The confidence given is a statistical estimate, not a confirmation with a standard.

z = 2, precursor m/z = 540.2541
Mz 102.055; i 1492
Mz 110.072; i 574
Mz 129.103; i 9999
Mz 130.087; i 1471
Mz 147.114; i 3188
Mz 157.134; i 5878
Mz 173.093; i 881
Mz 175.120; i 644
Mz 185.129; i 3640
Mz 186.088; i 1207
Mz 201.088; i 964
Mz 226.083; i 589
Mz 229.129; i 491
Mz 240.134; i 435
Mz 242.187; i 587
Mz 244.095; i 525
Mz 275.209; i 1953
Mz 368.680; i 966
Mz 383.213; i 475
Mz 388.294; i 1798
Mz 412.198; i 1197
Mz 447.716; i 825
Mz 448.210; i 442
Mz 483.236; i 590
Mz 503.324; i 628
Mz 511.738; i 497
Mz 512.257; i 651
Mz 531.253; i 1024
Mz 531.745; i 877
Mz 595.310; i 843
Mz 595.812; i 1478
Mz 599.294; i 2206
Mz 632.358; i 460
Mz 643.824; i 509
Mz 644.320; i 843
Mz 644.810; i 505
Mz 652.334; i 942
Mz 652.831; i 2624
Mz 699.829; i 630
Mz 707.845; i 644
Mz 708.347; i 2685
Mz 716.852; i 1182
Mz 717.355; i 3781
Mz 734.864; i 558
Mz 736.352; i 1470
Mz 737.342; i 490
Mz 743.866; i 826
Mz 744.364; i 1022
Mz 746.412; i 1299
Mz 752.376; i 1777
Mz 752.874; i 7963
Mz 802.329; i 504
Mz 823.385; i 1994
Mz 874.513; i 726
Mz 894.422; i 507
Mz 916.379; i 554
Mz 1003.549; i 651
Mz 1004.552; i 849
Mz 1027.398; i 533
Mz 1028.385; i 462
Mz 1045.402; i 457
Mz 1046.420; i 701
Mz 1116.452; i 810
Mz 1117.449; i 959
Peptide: GGAASHSEHAR
Probability: 0.99
Elemental formula: C42H66N18O16; Mass error: +3.0 ppm; Matched intensity: 20%; Protein match: Carbon monoxide dehydrogenase (DEACI_1305, A0A8S0WZ83); Protein positions: 108-118; Precursor neutral mass: 1078.494 Da; Termini: one end was not made by the enzyme; Order not shown by the fragments: H9-A10
Peak annotations:
| m/z | ion |
|---|---|
| 102.06 | E immonium |
| 110.07 | H immonium |
| 175.12 | y1 |
| 186.09 | b3 |
| 229.13 | y2-NH3 |
| 368.68 | y6^2+ |
| 383.21 | y3 |
| 412.20 | y7^2+ |
| 447.72 | y8^2+ |
| 483.24 | y9^2+ |
| 511.74 | y10^2+ |
| 512.26 | y4 |
| 531.25 | p-H2O^2+ |
| 531.75 | p-NH3^2+ |
| 599.29 | y5 |
| 736.35 | y6 |
| 823.39 | y7 |
| 894.42 | y8 |

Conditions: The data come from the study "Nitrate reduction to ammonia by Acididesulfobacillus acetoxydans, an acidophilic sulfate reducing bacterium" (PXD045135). The sample under study is from Acididesulfobacillus acetoxydans. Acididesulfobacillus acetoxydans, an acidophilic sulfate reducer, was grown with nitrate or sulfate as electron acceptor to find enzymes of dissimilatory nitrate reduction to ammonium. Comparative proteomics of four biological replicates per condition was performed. Digestion: trypsin. Instrument: Orbitrap Exploris 480 (fragmentation by HCD).